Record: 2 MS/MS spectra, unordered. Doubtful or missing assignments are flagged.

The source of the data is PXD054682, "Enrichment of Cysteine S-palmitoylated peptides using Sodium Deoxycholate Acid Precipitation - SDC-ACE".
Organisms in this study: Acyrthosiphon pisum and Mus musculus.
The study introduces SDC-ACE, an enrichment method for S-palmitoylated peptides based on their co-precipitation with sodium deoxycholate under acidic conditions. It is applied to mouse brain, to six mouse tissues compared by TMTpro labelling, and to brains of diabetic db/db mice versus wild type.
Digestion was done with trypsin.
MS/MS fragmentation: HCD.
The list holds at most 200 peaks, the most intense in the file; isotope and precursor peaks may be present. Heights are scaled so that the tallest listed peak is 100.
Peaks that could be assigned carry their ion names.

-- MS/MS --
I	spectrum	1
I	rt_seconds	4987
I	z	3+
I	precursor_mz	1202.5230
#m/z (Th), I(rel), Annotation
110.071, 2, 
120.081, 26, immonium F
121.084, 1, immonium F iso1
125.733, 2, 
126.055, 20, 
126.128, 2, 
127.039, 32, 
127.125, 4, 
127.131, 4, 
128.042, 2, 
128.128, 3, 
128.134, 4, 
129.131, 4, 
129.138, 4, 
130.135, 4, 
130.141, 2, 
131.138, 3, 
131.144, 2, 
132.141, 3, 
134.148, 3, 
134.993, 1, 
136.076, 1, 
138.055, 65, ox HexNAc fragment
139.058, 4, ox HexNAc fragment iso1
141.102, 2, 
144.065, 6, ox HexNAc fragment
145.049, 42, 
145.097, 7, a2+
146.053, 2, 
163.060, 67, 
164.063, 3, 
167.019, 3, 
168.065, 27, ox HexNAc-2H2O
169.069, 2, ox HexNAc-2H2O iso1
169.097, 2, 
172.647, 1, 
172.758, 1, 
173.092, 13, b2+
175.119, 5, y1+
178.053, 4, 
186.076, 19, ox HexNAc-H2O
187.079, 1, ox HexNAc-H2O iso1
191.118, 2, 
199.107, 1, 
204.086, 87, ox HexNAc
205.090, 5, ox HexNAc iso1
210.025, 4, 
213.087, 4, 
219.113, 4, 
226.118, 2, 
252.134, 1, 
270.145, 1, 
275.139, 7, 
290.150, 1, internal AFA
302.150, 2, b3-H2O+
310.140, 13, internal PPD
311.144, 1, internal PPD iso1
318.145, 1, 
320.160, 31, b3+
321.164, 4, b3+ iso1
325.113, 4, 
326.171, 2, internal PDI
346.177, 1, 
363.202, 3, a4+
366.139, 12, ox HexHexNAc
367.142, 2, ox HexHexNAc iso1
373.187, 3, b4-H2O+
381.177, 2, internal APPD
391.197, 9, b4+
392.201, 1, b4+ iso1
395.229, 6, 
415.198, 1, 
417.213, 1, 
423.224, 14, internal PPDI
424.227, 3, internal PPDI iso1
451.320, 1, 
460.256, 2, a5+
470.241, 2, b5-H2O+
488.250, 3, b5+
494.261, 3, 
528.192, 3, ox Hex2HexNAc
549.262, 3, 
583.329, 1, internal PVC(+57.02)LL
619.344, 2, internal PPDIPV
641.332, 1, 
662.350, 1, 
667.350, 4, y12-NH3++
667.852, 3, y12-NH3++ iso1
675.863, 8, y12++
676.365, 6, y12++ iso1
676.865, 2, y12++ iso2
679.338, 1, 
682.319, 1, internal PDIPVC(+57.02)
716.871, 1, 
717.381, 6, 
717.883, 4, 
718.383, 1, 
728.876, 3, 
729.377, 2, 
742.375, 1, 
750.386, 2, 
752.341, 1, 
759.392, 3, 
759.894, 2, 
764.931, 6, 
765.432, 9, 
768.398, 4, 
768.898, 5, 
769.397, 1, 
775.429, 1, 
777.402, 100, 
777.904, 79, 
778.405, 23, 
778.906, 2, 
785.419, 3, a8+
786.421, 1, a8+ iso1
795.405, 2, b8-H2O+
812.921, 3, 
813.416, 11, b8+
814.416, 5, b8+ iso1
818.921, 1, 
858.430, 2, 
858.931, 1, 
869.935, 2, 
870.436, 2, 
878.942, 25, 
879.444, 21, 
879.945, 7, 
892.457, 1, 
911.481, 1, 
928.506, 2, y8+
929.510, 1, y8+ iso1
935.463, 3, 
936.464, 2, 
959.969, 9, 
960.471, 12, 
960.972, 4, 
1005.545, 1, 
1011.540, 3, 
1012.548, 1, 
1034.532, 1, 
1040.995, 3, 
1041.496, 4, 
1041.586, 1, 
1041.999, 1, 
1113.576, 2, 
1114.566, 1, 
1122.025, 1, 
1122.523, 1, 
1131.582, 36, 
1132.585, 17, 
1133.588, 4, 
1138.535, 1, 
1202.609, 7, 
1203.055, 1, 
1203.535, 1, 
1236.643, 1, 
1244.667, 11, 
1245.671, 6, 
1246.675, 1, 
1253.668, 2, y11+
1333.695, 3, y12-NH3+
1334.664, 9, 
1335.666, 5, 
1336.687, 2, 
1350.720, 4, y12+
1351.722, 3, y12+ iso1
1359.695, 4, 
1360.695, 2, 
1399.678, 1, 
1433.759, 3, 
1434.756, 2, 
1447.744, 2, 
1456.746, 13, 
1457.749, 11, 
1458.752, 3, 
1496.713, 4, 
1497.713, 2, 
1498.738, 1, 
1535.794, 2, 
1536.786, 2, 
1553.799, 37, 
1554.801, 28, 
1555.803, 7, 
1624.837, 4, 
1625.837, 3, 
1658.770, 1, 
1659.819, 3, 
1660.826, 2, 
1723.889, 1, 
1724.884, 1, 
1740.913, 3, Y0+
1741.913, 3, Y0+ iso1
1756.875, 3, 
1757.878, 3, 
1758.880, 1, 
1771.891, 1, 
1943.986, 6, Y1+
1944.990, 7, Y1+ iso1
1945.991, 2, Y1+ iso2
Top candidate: TAFAPPDIPVC(+57.02)LLGN(+1864.63)R
Probability: 90%
Stretches of unproven order: T1-A2, P6-I8, P9-N15

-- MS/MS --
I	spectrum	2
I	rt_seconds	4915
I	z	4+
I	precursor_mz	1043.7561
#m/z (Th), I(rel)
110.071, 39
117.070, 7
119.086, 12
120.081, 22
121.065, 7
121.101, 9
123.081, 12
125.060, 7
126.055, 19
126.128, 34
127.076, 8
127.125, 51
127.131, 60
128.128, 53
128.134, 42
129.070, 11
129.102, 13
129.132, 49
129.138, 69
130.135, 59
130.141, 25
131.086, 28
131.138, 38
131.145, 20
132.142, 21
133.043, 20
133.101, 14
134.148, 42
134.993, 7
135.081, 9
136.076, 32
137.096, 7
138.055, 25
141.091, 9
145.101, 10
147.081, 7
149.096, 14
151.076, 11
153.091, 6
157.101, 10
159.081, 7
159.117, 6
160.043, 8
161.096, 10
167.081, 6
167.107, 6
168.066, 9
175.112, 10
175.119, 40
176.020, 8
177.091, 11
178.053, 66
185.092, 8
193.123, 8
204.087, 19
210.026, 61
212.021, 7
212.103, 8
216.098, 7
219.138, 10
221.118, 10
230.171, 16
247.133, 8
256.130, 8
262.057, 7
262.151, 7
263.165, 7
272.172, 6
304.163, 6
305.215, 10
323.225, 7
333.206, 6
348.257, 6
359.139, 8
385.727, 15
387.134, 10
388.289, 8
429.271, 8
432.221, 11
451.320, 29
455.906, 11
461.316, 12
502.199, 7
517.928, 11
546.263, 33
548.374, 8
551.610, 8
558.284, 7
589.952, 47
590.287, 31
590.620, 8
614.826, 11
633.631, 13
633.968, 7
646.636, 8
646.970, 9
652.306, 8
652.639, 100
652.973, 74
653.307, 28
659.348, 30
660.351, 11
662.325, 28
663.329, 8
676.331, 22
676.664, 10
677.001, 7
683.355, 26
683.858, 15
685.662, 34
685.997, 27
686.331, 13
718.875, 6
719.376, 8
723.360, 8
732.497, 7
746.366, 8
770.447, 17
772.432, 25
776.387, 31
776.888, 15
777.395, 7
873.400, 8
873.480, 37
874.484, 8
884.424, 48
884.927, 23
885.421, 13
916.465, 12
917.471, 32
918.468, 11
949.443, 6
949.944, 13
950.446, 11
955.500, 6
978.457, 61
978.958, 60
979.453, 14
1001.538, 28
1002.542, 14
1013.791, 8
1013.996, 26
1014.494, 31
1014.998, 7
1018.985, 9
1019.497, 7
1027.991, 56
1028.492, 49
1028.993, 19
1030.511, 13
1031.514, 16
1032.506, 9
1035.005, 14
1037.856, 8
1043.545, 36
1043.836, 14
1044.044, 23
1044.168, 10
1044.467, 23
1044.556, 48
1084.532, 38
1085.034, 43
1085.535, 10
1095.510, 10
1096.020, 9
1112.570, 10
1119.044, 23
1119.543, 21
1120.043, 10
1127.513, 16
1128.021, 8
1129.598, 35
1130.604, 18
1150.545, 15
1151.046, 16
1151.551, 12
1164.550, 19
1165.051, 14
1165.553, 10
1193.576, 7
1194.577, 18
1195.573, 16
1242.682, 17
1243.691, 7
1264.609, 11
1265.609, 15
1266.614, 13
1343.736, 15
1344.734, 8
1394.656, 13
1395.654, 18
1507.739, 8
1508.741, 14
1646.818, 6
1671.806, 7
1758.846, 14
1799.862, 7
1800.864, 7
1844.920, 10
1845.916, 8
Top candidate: unknown